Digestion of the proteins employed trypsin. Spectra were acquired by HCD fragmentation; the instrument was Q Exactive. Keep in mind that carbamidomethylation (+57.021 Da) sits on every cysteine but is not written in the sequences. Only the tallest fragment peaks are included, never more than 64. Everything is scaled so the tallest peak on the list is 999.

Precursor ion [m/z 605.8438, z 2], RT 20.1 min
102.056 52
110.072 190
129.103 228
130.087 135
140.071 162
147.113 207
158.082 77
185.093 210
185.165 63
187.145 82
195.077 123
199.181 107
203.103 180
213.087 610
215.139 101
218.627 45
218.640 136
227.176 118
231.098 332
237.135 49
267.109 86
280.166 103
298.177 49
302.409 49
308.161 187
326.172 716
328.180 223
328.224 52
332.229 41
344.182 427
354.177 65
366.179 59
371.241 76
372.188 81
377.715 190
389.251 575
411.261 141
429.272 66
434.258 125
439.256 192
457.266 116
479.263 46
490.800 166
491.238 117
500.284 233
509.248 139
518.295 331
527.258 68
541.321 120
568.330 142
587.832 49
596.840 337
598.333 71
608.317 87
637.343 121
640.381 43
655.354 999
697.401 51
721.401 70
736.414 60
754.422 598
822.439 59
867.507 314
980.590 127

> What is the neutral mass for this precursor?
The m/z less the proton mass (1.00728), all multiplied by 2, is 1209.673 Da.

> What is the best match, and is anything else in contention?
ETLLVHEK[+114.0429]K
Reliability: 0.99

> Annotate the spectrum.
102.056 [a1], 110.072 [immonium H], 129.103 [y1-H2O], 130.087 [y1-NH3], 147.113 [y1], 187.145 [internal TL-CO], 199.181 [internal LL-CO], 203.103 [a2], 213.087 [b2-H2O], 215.139 [internal TL], 227.176 [internal LL], 231.098 [b2], 237.135 [internal VH], 267.109 [internal HE], 326.172 [b3-H2O], 328.180 [y4(2+)], 328.224 [internal TLL], 344.182 [b3], 354.177 [internal EK[+114.0429]-H2O], 366.179 [internal VHE], 371.241 [y2-H2O], 372.188 [internal EK[+114.0429]], 377.715 [y5(2+)], 389.251 [y2], 429.272 [a4], 434.258 [y6(2+)], 439.256 [b4-H2O], 457.266 [b4], 479.263 [internal LVHE], 490.800 [y7(2+)], 491.238 [internal HEK[+114.0429]-H2O], 500.284 [y3-H2O], 509.248 [internal HEK[+114.0429]], 518.295 [y3], 541.321 [y8(2+)], 596.840 [precursor-H2O(2+)], 608.317 [internal VHEK[+114.0429]], 637.343 [y4-H2O], 655.354 [y4], 736.414 [y5-H2O], 754.422 [y5], 822.439 [b7], 867.507 [y6], 980.590 [y7]

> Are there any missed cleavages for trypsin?
Zero.